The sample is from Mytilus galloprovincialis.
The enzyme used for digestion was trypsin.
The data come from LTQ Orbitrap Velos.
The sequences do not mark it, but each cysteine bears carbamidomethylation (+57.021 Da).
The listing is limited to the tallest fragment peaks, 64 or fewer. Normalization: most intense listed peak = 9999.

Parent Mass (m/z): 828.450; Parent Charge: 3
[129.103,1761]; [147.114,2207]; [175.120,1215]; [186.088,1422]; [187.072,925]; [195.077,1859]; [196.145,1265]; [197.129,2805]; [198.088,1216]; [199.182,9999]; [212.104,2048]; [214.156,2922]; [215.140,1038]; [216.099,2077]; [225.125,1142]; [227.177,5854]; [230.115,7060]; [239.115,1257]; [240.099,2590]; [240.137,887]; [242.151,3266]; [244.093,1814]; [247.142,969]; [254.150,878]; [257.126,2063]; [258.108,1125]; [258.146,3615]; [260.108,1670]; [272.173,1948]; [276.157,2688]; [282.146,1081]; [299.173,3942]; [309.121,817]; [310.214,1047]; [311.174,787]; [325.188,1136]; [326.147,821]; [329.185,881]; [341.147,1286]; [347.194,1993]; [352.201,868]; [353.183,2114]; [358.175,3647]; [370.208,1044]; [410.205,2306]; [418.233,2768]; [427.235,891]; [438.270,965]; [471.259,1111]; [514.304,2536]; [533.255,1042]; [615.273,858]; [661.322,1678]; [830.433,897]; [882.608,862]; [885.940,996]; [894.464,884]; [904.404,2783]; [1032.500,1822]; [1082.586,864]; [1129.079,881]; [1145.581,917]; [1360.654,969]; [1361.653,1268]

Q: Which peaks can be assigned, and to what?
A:
y_1 +K	147.11
y_2 +E	276.16
y_3 +A	347.19
y_4 +A	418.23
y_5 +D	533.26
y_7 +GA	661.32
y_9 +NE	904.40
y_10 +K	1032.50
y_11 +L	1145.58
y_13 +SQ	1360.65
y_21^2+	1129.08
b_2 +LL	227.18
y_1-H2O	129.10
y_2-H2O	258.15
y_3-H2O	329.19
b_3-H2O	310.21
b_4-H2O	438.27
a_2	199.18
int. EGA-H2O	240.10
int. GAD	244.09
int. EGA	258.11
int. IQG	299.17
int. TQQ	358.18
int. QQI	370.21
int. QIQG	427.24
int. LTQQ	471.26
y_13 M+1	1361.65

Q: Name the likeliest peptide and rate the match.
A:
1. LLTQQIQGLQSQLKNEGADAAEK | high

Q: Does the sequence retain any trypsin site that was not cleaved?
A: 1 altogether: after K14.

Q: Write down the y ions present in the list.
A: y1, y2, y3, y4, y5, y7, y9, y10, y11, y13 and y21.

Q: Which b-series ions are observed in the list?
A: b2.

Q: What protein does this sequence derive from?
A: Dolichyl-diphosphooligosaccharide--protein glycosyltransferase subunit 1 (MGAL_10B066712, A0A8B6DCU4), residues 221 to 243.